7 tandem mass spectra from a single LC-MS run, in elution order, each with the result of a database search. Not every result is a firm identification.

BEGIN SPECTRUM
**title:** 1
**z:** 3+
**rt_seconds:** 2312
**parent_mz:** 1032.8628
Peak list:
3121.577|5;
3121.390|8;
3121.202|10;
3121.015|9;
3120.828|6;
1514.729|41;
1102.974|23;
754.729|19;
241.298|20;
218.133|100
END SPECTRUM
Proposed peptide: no peptide assigned

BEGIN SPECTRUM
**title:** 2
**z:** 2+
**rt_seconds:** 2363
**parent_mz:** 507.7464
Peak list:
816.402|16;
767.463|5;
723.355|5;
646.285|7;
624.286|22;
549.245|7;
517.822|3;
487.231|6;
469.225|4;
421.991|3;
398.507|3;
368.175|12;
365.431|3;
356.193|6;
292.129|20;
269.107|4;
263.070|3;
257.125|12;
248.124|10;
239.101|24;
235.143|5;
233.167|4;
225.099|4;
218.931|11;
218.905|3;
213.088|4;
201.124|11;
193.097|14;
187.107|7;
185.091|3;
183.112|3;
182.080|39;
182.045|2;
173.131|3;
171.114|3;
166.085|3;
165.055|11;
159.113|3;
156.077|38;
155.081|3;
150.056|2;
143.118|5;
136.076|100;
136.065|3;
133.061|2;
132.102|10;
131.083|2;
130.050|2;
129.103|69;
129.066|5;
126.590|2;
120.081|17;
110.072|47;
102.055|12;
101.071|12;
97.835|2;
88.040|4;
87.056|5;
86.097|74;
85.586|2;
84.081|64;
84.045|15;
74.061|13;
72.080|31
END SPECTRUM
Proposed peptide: GAYVHMVTH, 0.99
Order not fixed by the main ion series: G1-A2
Peak annotations: y1 156.077, y2 257.125, y3 356.193, y4 487.231, y5 624.286, y6 723.355, b2 129.066, b3 292.129, y4-H2O 469.225, a2 101.071, internal-VHM 368.175, V immonium 72.080, T immonium 74.061, H immonium 110.072, Y immonium 136.076

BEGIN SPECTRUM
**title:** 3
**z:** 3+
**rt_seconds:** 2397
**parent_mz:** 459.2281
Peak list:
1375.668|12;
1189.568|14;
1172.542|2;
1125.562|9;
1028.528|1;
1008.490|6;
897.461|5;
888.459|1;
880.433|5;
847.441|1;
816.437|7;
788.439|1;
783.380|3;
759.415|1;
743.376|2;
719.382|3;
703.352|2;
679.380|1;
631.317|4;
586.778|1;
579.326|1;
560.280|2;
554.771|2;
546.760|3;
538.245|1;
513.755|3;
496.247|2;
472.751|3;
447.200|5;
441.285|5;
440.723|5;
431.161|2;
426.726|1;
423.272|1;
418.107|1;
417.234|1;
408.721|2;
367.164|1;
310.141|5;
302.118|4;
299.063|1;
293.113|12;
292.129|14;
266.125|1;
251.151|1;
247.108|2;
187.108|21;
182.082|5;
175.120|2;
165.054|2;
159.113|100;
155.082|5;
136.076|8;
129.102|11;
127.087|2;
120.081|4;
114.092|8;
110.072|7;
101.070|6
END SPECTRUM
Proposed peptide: SVPGM[Oxidation]EKALHQY, 0.99
Order not fixed by the main ion series: S1-V2, G4-M5
Peak annotations: y1 182.082, y2 310.141, y3 447.200, y4 560.280, y5 631.317, y6 759.415, y7 888.459, y9++ 546.760, y10 1189.568, b2 187.108, y2-H2O 292.129, y2-NH3 293.113, y9-NH3++ 538.245, y10-CH4SO 1125.562, y10-NH3 1172.542, y10-NH3++ 586.778, a2 159.113, parent 1375.668, internal-PG-CO 127.087, internal-PG 155.082, internal-LH 251.151, internal-HQ 266.125, internal-PGM[Oxidation] 302.118, internal-PGM[Oxidation]E 431.161, Q immonium 101.070, H immonium 110.072, Y immonium 136.076

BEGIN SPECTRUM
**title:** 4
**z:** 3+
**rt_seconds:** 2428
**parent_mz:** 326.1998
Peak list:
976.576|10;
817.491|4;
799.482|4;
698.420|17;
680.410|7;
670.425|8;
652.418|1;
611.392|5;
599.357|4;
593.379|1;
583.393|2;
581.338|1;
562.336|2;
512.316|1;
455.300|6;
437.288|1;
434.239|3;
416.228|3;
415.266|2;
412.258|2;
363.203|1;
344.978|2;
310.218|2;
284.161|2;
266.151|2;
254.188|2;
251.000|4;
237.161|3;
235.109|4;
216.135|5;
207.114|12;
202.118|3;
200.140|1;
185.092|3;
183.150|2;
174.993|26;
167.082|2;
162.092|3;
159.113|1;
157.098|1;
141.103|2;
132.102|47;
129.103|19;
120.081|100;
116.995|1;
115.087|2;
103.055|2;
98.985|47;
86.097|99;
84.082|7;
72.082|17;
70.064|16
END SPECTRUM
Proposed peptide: not identified

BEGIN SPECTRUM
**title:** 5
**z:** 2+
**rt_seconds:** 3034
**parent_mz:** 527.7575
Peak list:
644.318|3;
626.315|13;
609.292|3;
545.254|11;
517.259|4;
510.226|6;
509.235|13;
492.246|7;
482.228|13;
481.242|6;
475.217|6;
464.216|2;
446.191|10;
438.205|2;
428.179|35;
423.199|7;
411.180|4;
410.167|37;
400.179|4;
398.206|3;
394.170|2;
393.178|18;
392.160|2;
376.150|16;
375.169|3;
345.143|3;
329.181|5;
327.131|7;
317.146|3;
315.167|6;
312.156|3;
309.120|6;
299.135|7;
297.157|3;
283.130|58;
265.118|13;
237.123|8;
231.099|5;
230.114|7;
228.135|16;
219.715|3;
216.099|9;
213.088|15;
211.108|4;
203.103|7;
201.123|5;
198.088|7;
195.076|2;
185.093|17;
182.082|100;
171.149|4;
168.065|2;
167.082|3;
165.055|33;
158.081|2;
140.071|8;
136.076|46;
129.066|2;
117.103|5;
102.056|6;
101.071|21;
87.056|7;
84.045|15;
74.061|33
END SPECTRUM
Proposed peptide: ETNTVVQTY, 0.99
Order not fixed by the main ion series: E1-T2
Peak annotations: y1 182.082, y2 283.130, y3 411.180, b2 231.099, b3 345.143, b4 446.191, b5 545.254, b6 644.318, y2-H2O 265.118, y3-H2O 393.178, y4-H2O 492.246, b2-H2O 213.088, b3-H2O 327.131, b4-H2O 428.179, b6-H2O 626.315, a1 102.056, a2 203.103, a3 317.146, a5 517.259, internal-TN-H2O 198.088, internal-TV 201.123, internal-TN 216.099, internal-VQ 228.135, internal-QT 230.114, internal-NTV-H2O 297.157, internal-NTV 315.167, internal-VQT 329.181, T immonium 74.061, E-H2O immonium 84.045, N immonium 87.056, Q immonium 101.071, Y immonium 136.076

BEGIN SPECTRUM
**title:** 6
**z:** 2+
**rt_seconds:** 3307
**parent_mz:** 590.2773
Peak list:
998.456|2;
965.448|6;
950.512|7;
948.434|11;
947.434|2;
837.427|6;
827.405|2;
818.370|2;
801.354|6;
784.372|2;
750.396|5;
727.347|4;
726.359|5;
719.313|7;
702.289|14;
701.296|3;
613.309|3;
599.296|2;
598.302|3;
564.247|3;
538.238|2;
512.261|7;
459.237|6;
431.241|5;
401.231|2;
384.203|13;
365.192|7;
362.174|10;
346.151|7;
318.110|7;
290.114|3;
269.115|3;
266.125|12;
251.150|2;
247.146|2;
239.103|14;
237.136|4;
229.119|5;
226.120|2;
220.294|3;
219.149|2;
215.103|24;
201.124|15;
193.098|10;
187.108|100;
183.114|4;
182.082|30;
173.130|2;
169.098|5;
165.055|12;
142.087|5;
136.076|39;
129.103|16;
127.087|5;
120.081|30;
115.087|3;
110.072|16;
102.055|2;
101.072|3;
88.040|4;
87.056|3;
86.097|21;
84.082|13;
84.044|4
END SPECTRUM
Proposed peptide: unidentified

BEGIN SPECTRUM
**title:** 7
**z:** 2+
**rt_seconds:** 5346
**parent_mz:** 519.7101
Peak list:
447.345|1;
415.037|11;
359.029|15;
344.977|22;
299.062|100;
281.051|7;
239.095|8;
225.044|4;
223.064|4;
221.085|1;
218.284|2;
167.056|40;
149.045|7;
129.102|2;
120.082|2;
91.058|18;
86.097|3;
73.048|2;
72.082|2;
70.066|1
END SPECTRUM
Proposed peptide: unknown

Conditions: Sample from Homo sapiens. Sample details: extract: MHC class I immunoprecipitated peptides. These peptides were analyzed without prior protease digestion. The instrument was orbitrap.